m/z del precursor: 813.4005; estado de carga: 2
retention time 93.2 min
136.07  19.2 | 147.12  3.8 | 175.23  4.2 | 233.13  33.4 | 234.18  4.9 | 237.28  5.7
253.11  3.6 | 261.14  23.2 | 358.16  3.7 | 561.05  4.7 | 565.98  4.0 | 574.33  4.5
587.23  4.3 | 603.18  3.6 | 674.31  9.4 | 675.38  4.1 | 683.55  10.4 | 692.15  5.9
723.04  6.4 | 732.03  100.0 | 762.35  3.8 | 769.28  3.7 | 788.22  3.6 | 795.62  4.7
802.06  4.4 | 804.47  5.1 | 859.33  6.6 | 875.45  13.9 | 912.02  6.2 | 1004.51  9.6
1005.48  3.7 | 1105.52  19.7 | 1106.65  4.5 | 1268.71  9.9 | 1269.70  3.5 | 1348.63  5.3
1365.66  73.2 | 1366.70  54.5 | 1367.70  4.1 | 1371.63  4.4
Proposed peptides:
1. YPPYTESNLSWLR | confident
Molecular formula: C76H108N18O22
Monoisotopic mass: 1624.7886 Da
Cleavages seen: 8 of 12
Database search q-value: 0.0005
Precursor neutral mass: 1624.786 Da
Residues the ladder does not order: S7-N8, L9-L12
Ions assigned:
136.07  19.2 "?" | 147.12  3.8 "?" | 175.23  4.2 "y1" | 233.13  33.4 "a2" | 234.18  4.9 "?" | 237.28  5.7 "?"
253.11  3.6 "?" | 261.14  23.2 "b2" | 358.16  3.7 "b3" | 561.05  4.7 "?" | 565.98  4.0 "?" | 574.33  4.5 "?"
587.23  4.3 "?" | 603.18  3.6 "?" | 674.31  9.4 "y5" | 675.38  4.1 "y5 M+1" | 683.55  10.4 "y11++" | 692.15  5.9 "?"
723.04  6.4 "y12-H2O++" | 732.03  100.0 "y12++" | 762.35  3.8 "?" | 769.28  3.7 "?" | 788.22  3.6 "?" | 795.62  4.7 "?"
802.06  4.4 "?" | 804.47  5.1 "parent-H2O++" | 859.33  6.6 "?" | 875.45  13.9 "y7" | 912.02  6.2 "?" | 1004.51  9.6 "y8"
1005.48  3.7 "y8 M+1" | 1105.52  19.7 "y9" | 1106.65  4.5 "y9 M+1" | 1268.71  9.9 "y10" | 1269.70  3.5 "y10 M+1" | 1348.63  5.3 "y11-NH3"
1365.66  73.2 "y11" | 1366.70  54.5 "y11 M+1" | 1367.70  4.1 "?" | 1371.63  4.4 "?"

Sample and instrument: Species sampled: Danio rerio. Experimental condition: material: extracellular vesicles. Protein digestion was performed with trypsin. Instrument used: LTQ Orbitrap. Fragmentation used: HCD. The fragment scans are low resolution (about ±0.5 m/z).